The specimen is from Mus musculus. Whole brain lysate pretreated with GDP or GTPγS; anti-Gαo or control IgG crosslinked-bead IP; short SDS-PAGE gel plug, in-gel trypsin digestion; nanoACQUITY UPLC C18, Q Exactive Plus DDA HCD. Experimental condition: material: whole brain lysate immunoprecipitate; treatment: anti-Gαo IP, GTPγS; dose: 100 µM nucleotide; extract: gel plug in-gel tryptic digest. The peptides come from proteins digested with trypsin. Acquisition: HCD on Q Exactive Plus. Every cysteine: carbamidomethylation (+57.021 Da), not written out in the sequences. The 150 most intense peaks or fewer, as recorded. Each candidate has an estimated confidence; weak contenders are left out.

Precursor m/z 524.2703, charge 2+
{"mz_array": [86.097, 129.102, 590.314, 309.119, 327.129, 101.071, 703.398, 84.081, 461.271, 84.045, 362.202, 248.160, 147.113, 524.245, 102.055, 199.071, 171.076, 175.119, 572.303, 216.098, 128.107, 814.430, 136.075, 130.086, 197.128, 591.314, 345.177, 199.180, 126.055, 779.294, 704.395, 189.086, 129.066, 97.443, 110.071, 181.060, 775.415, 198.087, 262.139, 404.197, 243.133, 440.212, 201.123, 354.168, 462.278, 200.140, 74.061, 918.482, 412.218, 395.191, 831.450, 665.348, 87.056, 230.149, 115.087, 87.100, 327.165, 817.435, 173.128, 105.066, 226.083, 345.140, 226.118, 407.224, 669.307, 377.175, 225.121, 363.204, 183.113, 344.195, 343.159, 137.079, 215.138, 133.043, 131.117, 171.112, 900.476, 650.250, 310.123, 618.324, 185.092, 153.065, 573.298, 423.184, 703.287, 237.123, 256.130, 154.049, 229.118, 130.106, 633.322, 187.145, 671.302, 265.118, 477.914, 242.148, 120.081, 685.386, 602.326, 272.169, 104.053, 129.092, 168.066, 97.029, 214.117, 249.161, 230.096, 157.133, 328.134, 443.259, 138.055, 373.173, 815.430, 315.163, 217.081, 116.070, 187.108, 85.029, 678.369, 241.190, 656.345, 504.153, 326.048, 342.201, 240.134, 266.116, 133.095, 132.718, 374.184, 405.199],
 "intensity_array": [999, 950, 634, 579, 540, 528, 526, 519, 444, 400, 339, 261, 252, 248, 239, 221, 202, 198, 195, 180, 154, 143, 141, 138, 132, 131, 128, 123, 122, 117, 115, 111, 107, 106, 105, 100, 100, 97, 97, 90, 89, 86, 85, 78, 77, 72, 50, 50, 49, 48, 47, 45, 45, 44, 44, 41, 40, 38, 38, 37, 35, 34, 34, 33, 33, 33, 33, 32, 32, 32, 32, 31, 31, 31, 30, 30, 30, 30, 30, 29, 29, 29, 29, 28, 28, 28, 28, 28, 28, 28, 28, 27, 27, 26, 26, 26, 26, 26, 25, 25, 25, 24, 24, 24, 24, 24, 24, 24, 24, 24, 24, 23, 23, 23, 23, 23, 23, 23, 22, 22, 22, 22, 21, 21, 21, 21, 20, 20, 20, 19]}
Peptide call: ESQLEVNTK 0.99
Mods: none
Calculated mass: 1046.5244 Da
Precursor error: +1.6 ppm
Share of listed intensity explained: 67%
Cleavages seen: 8 of 8
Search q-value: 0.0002
Order taken from the database: none
Interpreted peaks:
ion	m/z
immonium T	74.061
immonium E-H2O	84.045
immonium K-NH3	84.081
immonium L/I	86.097
immonium N	87.056
immonium L/I+i	87.100
immonium Q	101.071
a1	102.055
y1-H2O	129.102
y1-NH3	130.086
y1-H2O+i	130.106
y1	147.113
a2	189.086
int SQ-H2O	198.087
b2-H2O	199.071
int EV-CO	201.123
int VN	214.117
int LE-CO	215.138
int SQ	216.098
b2	217.081
int LE-H2O	225.121
int EV	229.118
y2-H2O	230.149
int QL	242.148
int LE	243.133
y2	248.160
y2+i	249.161
b3-H2O	327.129
b3-H2O+i	328.134
int LEV	342.201
int EVN	343.159
y3-H2O	344.195
b3	345.140
y3-NH3	345.177
y3	362.202
y3+i	363.204
y7-H2O^2	407.224
b4-H2O	440.212
y4-H2O	443.259
y4	461.271
y4+i	462.278
y5-H2O	572.303
y5	590.314
y5+i	591.314
b6-NH3	669.307
y6-H2O	685.386
y6	703.398
y6+i	704.395
y7-NH3	814.430
y7-NH3+i	815.430
y7	831.450
y8-H2O	900.476
y8	918.482